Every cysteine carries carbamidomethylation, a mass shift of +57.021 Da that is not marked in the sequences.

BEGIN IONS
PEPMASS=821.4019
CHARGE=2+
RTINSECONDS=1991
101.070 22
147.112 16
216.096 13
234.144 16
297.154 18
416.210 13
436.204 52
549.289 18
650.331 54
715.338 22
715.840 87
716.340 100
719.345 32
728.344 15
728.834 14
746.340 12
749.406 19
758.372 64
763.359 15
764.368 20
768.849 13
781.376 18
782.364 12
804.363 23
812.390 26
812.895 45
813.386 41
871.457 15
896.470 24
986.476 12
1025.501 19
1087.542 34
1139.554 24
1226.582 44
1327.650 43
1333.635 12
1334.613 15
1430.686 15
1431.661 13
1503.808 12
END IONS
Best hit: VSQTSNEFVTISDSK, 0.99
Chemical formula: C69H112N18O28; Matched intensity: 50%; Observed mass: 1640.789 Da; Residues whose order the peaks leave open: V1-S2, S12-D13
Peaks accounted for: y6 650.33; y4 436.20; precursor-NH3++ 812.90; y11 1226.58; y12 1327.65; y13-H2O++ 719.35; precursor-H2O++ 812.39; y8 896.47; y10 1139.55; imm Q 101.07; y7 749.41; y9 1025.50; y5 549.29; b3-H2O 297.15; y2 234.14; y1 147.11; y14-NH3++ 763.36; y13++ 728.34; internal SQ 216.10; b4 416.21; b7 746.34

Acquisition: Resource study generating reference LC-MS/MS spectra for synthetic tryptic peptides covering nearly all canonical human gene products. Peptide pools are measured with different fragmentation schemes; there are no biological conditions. Sample details: run type: standard. Fragmentation: HCD. No biological sample was used; the peptides were synthesised.